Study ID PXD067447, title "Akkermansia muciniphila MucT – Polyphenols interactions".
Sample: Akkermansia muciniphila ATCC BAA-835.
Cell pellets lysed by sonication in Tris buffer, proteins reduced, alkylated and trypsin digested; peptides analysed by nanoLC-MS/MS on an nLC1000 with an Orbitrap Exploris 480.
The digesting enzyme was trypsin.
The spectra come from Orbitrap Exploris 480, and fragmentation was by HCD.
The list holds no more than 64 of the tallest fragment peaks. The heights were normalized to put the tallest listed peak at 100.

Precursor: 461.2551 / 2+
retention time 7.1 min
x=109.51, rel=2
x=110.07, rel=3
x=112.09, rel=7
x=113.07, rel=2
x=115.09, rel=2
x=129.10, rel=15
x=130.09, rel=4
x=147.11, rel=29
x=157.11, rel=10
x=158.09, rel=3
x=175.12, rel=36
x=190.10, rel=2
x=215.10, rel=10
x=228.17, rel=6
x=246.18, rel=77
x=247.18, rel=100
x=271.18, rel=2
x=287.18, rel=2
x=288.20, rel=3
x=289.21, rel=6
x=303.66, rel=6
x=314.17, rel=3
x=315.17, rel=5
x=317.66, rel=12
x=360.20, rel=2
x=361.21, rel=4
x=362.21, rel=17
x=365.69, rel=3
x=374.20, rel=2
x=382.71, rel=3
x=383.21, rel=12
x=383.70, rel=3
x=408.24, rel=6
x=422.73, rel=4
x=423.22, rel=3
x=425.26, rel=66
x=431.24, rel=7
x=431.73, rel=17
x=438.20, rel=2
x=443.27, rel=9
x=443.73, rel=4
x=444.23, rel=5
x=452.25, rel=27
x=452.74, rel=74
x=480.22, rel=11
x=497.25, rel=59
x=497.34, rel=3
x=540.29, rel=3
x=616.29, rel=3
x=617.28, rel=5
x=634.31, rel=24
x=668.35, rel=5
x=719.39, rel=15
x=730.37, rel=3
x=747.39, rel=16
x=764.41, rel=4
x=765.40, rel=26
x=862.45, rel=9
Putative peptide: RPQDHIR (prob. 0.99)
Mods: none
Formula: C38H64N16O11
Precursor error: +1.7 ppm
Matched intensity: 54%
Backbone bonds with an ion: 6 of 6
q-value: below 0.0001
Protein match: Aconitate hydratase (Amuc_0904, B2UQK1)
Location: 374-380
Species: Akkermansia muciniphila
Measured neutral mass: 920.496 Da
Residues the ladder does not order: none
Peak assignments:
x=109.51, rel=2, ion=?
x=110.07, rel=3, ion=Imm-H
x=112.09, rel=7, ion=Imm-R-17
x=113.07, rel=2, ion=?
x=115.09, rel=2, ion=?
x=129.10, rel=15, ion=?
x=130.09, rel=4, ion=?
x=147.11, rel=29, ion=?
x=157.11, rel=10, ion=y1-18
x=158.09, rel=3, ion=y1-17
x=175.12, rel=36, ion=y1
x=190.10, rel=2, ion=?
x=215.10, rel=10, ion=?
x=228.17, rel=6, ion=?
x=246.18, rel=77, ion=?
x=247.18, rel=100, ion=?
x=271.18, rel=2, ion=y2-17
x=287.18, rel=2, ion=?
x=288.20, rel=3, ion=y2
x=289.21, rel=6, ion=?
x=303.66, rel=6, ion=?
x=314.17, rel=3, ion=?
x=315.17, rel=5, ion=?
x=317.66, rel=12, ion=b5^2+
x=360.20, rel=2, ion=?
x=361.21, rel=4, ion=?
x=362.21, rel=17, ion=?
x=365.69, rel=3, ion=b6-17^2+
x=374.20, rel=2, ion=b6^2+
x=382.71, rel=3, ion=?
x=383.21, rel=12, ion=y6^2+
x=383.70, rel=3, ion=?
x=408.24, rel=6, ion=y3-17
x=422.73, rel=4, ion=?
x=423.22, rel=3, ion=?
x=425.26, rel=66, ion=y3
x=431.24, rel=7, ion=?
x=431.73, rel=17, ion=?
x=438.20, rel=2, ion=?
x=443.27, rel=9, ion=?
x=443.73, rel=4, ion=?
x=444.23, rel=5, ion=?
x=452.25, rel=27, ion=p-18^2+
x=452.74, rel=74, ion=p-17^2+
x=480.22, rel=11, ion=b4-17
x=497.25, rel=59, ion=b4
x=497.34, rel=3, ion=?
x=540.29, rel=3, ion=y4
x=616.29, rel=3, ion=b5-18
x=617.28, rel=5, ion=b5-17
x=634.31, rel=24, ion=b5
x=668.35, rel=5, ion=y5
x=719.39, rel=15, ion=a6
x=730.37, rel=3, ion=b6-17
x=747.39, rel=16, ion=b6
x=764.41, rel=4, ion=?
x=765.40, rel=26, ion=y6
x=862.45, rel=9, ion=?